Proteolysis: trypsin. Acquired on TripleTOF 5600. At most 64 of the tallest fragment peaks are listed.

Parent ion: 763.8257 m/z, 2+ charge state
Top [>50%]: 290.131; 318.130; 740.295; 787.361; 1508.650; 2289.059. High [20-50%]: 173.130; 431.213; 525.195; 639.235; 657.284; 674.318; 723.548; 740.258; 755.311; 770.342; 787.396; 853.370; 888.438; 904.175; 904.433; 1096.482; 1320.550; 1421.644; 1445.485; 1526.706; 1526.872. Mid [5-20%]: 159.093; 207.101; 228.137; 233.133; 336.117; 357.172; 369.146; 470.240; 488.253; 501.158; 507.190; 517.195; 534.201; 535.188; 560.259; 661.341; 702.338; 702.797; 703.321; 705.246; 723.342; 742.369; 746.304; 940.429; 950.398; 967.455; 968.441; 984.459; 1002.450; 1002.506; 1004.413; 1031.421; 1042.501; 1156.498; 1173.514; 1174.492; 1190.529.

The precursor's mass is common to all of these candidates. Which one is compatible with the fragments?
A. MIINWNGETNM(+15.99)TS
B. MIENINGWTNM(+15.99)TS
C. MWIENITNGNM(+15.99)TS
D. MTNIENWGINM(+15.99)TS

C fits best. Count of matched b and y ions: 4 for A, 5 for B, 13 for C and 5 for D.

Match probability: 99%
Labelled peaks:
| m/z | ion |
|---|---|
| 207.10 | y2 |
| 525.20 | y5 |
| 639.24 | y6 |
| 740.30 | y7 |
| 853.37 | y8 |
| 1096.48 | y10 |
| 318.13 | b2 |
| 431.21 | b3 |
| 560.26 | b4 |
| 787.40 | b6 |
| 888.44 | b7 |
| 1173.51 | b10 |
| 1320.55 | b11 |
| 1421.64 | b12 |
| 336.12 | y3-H2O |
| 507.19 | y5-H2O |
| 950.40 | y9-NH3 |
| 657.28 | b5-NH3 |
| 770.34 | b6-NH3 |
| 984.46 | b8-H2O |
| 1156.50 | b10-NH3 |
| 290.13 | a2 |
| 755.31 | precursor-NH3 2+ |
| 228.14 | internal NI |
| 159.09 | Imm-W |